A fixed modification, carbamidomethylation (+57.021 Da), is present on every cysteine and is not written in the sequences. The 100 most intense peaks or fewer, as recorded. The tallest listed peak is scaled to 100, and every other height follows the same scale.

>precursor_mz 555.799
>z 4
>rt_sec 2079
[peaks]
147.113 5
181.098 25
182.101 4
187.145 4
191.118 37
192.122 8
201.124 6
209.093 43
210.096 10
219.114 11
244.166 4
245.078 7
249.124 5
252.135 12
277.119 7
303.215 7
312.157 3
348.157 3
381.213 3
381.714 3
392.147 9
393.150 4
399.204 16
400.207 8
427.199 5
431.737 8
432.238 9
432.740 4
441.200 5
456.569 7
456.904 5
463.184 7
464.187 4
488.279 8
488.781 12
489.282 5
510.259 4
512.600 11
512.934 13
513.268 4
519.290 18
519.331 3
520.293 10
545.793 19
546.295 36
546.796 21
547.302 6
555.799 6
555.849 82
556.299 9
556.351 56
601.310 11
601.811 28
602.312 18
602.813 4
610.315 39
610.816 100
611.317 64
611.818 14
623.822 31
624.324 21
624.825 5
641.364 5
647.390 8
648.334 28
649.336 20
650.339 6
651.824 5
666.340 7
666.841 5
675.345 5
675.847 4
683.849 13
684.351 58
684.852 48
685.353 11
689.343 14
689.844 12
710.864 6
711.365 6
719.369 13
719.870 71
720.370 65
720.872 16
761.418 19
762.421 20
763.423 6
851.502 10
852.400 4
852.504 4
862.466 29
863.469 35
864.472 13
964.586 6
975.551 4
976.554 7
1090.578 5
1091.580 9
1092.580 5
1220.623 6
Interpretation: YSLRAQHYINMPVQFKPK
Probability: 0.90
Elemental formula: C103H158N28O25S
Explained intensity: 8%
Backbone bonds with an ion: 7 of 17
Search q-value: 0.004
From protein: Centrosomal protein of 192 kDa (CEP192, Q8TEP8)
Position in protein: 2489-2506
Protein's organism: Homo sapiens
Observed mass: 2219.167 Da
Residues whose order the peaks leave open: Y1-Y8, I9-N10, P12-V13, F15-K16
Peak annotations: y1 147.113, y2 244.166, b4-NH3++ 252.135, b8++ 510.259, y4 519.331, prec++++ 555.799, b10++ 623.822, b10++ 13C 624.324, b10++ 13C2 624.825, y5 647.390, b11++ 689.343, b11++ 13C 689.844
Looks chimeric with: EPAFEDITLESERK, charge 3, m/z 555.28; its peaks: y2 303.215, y4 519.290, y5 648.334, y6 761.418, y7 862.466, y8 975.551, y9 1090.578

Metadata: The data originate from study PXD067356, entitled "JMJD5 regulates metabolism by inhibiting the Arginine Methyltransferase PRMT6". The study covers Homo sapiens and Mus musculus. The study asks how the dioxygenase JMJD5 acts on its targets and identifies arginine hydroxylation of ISY1, which then inhibits PRMT6. These runs analyse ISY1 in the presence of wild-type or catalytically dead JMJD5, in triplicate, presumably to detect the JMJD5-dependent hydroxylation. Recorded for this sample: genotype: JMJD5 wild type. The peptides come from proteins digested with trypsin. MS/MS on Orbitrap Fusion Lumos, fragmentation by HCD.